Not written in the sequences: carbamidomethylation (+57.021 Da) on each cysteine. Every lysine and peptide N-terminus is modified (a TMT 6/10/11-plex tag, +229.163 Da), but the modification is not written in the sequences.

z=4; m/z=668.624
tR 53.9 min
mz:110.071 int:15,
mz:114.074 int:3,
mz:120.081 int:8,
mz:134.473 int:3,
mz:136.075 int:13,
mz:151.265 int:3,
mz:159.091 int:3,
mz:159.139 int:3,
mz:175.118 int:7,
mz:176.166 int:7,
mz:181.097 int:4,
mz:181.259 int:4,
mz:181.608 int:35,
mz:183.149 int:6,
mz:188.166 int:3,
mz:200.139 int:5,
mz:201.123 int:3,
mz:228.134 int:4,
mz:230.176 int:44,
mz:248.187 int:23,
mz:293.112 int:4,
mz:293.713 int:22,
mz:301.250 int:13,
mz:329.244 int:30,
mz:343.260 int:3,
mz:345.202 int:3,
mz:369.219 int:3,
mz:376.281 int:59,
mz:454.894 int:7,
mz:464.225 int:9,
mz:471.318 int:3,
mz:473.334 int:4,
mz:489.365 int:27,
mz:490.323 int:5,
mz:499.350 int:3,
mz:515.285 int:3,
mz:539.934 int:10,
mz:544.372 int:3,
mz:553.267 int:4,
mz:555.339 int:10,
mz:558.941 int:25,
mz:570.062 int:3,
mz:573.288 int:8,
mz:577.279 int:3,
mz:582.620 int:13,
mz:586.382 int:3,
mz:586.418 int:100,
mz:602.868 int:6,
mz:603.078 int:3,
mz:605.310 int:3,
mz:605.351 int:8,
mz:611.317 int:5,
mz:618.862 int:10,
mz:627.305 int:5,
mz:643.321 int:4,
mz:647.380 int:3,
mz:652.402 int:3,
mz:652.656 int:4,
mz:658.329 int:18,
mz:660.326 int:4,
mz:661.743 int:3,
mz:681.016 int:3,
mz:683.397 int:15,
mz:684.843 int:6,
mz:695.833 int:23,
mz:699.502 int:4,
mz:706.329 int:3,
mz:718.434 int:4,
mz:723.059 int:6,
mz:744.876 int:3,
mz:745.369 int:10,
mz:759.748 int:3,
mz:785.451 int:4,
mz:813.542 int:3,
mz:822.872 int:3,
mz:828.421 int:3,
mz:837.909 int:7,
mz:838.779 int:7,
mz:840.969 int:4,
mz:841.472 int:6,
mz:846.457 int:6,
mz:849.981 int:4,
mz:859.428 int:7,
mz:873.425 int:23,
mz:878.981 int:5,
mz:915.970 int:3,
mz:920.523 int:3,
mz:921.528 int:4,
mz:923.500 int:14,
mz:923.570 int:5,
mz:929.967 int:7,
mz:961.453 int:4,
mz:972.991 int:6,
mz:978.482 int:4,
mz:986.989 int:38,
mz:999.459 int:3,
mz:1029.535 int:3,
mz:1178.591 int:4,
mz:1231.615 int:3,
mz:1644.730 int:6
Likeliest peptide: no peptide assigned

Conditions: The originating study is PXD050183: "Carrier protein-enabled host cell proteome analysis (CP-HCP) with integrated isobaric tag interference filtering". Species sampled: Escherichia coli. Sample details: strain: DH5-alpha; material: cell lysate digest; medium: LB broth. The digest was prepared with trypsin. Spectra were recorded on Orbitrap Fusion using HCD fragmentation.